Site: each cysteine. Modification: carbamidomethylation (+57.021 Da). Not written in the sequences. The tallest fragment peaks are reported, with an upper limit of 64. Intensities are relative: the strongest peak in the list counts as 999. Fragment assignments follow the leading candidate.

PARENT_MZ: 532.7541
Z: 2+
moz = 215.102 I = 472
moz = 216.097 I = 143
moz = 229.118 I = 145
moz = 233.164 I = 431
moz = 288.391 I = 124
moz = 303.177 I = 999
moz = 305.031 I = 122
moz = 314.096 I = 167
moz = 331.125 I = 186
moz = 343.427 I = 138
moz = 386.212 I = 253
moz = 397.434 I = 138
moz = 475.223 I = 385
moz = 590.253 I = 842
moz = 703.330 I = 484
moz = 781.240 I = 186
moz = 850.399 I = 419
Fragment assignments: y2 303.177, y4 475.223, y5 590.253, y6 703.330, y7 850.399, b2 215.102, int(ID) 229.118
Possible peptides:
1. DVFIDGDQR, confident
Chemical formula: C45H69N13O17; Monoisotopic mass: 1063.4934 Da; Matched intensity: 66%; Bonds covered: 5 of 8; From protein: Photosystem II extrinsic protein U (psbU, P74765); Location: 124-132; Neutral mass: 1063.494 Da; Specificity: one end was not made by the enzyme

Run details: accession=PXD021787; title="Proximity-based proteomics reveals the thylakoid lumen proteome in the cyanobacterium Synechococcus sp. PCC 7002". Species in the dataset: Synechococcus sp. and Picosynechococcus sp. PCC 7002. Recorded for this sample: strain: PCC 7002; material: cells; medium: A+ medium, 37 °C, continuous light; treatment: biotin-phenol 2.5 mM 30 min then H2O2 10 mM 1 min (APEX2 labelling); extract: streptavidin enrichment of biotinylated proteins, on-bead trypsin digest. Cleaved with trypsin. Instrument for these spectra: Q Exactive HF-X. The peak lists were processed by MaxQuant, which moves fragments of known charge to their 1+ m/z.